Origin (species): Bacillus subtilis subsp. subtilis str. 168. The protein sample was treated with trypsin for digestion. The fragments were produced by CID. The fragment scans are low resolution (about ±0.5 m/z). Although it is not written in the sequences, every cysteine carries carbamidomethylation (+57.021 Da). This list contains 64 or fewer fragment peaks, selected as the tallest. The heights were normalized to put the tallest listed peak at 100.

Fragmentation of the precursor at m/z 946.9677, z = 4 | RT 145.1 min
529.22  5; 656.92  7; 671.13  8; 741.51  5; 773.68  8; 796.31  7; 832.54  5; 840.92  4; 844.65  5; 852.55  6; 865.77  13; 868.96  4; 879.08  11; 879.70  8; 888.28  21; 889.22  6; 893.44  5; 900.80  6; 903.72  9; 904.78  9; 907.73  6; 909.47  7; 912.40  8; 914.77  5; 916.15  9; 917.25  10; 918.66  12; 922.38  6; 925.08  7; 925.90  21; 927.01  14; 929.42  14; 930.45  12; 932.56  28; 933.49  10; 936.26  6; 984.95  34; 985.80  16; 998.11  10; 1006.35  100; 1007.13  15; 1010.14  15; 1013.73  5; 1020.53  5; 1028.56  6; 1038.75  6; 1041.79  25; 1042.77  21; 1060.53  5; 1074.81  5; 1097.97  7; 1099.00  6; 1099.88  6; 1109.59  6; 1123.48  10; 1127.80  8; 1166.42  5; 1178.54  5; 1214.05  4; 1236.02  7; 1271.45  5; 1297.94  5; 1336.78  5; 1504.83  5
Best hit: ECQELVERTGIDCLAPALGSVHGPYK(carb)GEPNLGFK
Match probability: 30%
Assignments: {"1006.35": "y19++", "1041.79": "y20++", "888.28": "b7 or b15++", "865.77": "y16++", "918.66": "b25+++", "1123.48": "y31+++", "671.13": "y19+++", "852.55": "b14++", "1028.56": "b18++", "529.22": "b4-H2O"}